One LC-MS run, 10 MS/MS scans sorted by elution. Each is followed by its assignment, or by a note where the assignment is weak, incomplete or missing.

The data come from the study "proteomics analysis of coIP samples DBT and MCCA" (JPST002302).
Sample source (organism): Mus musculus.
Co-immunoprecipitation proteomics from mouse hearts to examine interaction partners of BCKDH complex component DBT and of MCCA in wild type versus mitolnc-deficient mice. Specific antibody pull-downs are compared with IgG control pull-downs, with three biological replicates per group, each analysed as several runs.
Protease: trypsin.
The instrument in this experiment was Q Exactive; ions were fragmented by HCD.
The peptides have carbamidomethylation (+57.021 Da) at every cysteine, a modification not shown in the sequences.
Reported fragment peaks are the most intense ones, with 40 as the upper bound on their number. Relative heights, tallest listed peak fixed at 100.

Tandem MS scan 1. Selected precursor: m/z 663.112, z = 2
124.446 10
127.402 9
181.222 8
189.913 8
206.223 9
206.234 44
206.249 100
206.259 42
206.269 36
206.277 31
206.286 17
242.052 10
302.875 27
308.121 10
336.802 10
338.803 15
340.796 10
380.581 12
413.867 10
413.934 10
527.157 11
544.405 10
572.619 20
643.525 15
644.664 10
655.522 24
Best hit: no peptide assigned
Neutral mass: 1324.209 Da

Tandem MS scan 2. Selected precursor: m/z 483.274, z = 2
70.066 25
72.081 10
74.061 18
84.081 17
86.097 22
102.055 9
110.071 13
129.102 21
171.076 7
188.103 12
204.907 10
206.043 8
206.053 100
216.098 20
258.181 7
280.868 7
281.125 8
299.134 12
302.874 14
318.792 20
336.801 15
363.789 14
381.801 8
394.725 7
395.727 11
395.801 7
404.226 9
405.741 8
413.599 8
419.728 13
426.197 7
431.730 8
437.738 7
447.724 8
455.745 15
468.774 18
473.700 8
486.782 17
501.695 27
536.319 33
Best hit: not identified
Neutral mass: 964.533 Da

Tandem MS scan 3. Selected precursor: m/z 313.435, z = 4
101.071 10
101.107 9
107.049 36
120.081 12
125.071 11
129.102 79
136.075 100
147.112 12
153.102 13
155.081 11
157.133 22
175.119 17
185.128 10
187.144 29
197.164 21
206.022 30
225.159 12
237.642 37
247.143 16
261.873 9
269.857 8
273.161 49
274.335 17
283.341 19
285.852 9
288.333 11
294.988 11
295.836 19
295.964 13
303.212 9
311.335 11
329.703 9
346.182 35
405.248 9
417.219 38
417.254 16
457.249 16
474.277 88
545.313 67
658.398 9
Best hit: KIYSTLAGNRK
Confidence: 0.99
Close rivals: none found
Modifications: none
Formula: C55H95N17O16
Neutral mass: 1249.711 Da
Order taken from the database: K1-Y3, S4-T5
Identified fragments: 101.107 a1 | 129.102 y1-H2O | 136.075 imm(Y) | 147.112 y1 | 157.133 internal LA-CO | 185.128 internal LA | 225.159 b2-NH3 | 237.642 y4++ | 273.161 y5++ | 303.212 y2 | 329.703 y6++ | 405.248 b3 | 417.254 y3 | 457.249 y4-NH3 | 474.277 y4 | 545.313 y5 | 658.398 y6

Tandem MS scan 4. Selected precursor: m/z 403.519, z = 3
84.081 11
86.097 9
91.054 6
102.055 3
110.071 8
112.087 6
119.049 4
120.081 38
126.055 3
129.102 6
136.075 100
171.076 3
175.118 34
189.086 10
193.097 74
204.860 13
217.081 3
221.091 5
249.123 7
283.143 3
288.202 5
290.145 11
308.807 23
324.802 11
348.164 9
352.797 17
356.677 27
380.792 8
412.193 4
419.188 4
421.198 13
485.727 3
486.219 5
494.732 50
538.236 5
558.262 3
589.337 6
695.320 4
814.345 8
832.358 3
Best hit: GYFEHREDR
Confidence: 0.99
Close rivals: none found
Modifications: none
Formula: C52H73N17O17
Neutral mass: 1207.535 Da
Order taken from the database: G1-Y2, H5-R6
Identified fragments: 102.055 imm(E) | 110.071 imm(H) | 112.087 imm(R-NH3) | 120.081 imm(F) | 136.075 imm(Y) | 175.118 y1 | 193.097 a2 | 221.091 b2 | 290.145 y2 | 348.164 y5-NH3++ | 356.677 y5++ | 412.193 y6-H2O++ | 419.188 y3 | 421.198 y6++ | 485.727 y7-H2O++ | 486.219 y7-NH3++ | 494.732 y7++ | 538.236 internal HRED | 558.262 y4-NH3 | 695.320 y5-NH3

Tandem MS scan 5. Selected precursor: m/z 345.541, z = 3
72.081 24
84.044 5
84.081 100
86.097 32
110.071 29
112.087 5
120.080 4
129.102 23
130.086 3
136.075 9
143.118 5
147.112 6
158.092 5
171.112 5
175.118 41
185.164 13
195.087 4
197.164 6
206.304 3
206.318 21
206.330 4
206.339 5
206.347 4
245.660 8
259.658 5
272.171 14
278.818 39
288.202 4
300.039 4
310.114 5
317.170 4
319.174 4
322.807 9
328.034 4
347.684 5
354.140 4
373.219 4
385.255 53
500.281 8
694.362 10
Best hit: KLVGHDPLR
Confidence: 0.99
Close rivals: none found
Modifications: none
Formula: C46H79N15O12
Neutral mass: 1033.601 Da
Order taken from the database: K1-V3
Identified fragments: 72.081 imm(V) | 84.081 imm(K-NH3) | 86.097 imm(L/I) | 110.071 imm(H) | 112.087 imm(R-NH3) | 158.092 y1-NH3 | 175.118 y1 | 195.087 internal GH | 259.658 b5-NH3++ | 288.202 y2 | 310.114 internal GHD | 317.170 b6-NH3++ | 319.174 y5++ | 347.684 y6++ | 385.255 y3 | 500.281 y4 | 694.362 y6

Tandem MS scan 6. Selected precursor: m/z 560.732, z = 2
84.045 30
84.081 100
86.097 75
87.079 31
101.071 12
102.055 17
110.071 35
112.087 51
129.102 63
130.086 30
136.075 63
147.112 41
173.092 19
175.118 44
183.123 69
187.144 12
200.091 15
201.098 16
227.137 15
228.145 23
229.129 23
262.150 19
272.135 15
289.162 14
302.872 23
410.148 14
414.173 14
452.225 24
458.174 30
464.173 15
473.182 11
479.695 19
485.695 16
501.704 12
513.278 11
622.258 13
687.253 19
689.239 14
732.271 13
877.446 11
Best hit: unidentified
Neutral mass: 1119.449 Da

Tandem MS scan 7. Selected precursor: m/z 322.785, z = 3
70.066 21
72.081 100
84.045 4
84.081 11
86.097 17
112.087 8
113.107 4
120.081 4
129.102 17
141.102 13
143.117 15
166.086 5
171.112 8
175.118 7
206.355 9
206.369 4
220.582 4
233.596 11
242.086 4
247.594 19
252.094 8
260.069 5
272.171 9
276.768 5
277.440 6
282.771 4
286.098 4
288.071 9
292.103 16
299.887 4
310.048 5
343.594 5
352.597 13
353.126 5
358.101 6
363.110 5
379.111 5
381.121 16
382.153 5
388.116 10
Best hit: no confident match
Neutral mass: 965.333 Da

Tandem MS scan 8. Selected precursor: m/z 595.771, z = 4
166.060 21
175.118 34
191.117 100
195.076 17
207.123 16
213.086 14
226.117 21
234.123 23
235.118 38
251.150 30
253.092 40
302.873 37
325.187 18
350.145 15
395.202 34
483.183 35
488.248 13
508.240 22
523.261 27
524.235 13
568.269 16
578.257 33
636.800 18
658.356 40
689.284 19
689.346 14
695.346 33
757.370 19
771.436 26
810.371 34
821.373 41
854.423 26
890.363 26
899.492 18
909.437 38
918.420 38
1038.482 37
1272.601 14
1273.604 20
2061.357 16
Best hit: AFPDHFTYEPHEVDATQGYR
Confidence: 0.90
Close rivals: none found
Modifications: none
Formula: C108H146N28O34
Neutral mass: 2379.055 Da
Order taken from the database: A1-E9, P10-H11, A15-T16, G18-Y19
Identified fragments: 175.118 y1 | 191.117 a2 | 350.145 internal PDH | 395.202 y3 | 523.261 y4 | 524.235 b13+++ | 578.257 internal PHEVD | 636.800 y11++ | 695.346 y6 | 810.371 y7 | 909.437 y8 | 1038.482 y9 | 1272.601 y11 | 1273.604 y11 iso1
Likely also present: APQVYVLPPPAEEM[Oxidation]TK (3+), giving 658.356 b6 | 771.436 b7 | 821.373 y7 | 918.420 y8

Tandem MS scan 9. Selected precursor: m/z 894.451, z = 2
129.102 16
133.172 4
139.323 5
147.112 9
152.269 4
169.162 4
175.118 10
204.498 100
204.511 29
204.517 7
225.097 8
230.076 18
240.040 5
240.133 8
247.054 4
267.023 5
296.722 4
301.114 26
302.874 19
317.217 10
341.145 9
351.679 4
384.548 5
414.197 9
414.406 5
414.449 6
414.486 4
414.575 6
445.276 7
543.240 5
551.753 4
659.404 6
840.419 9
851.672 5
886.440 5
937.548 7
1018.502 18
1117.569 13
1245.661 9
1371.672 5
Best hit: NDALEKVEDDTLQGLK
Confidence: 0.99
Close rivals: none found
Modifications: none
Formula: C75H126N20O30
Neutral mass: 1786.887 Da
Order taken from the database: N1-D2, E8-D10, T11-L12, G14-L15
Identified fragments: 129.102 y1-H2O | 147.112 y1 | 230.076 b2 | 301.114 b3 | 317.217 y3 | 414.197 b4 | 445.276 y4 | 543.240 b5 | 659.404 y6 | 1018.502 y9 | 1117.569 y10 | 1245.661 y11

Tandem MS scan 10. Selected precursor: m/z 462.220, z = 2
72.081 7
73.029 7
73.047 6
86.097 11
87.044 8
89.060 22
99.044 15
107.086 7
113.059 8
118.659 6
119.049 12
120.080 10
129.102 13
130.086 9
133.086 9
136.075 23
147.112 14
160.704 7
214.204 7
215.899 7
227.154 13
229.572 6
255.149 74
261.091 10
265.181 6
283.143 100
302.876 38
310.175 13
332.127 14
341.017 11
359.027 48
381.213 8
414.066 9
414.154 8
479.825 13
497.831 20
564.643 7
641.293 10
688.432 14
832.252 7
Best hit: unidentified
Neutral mass: 922.425 Da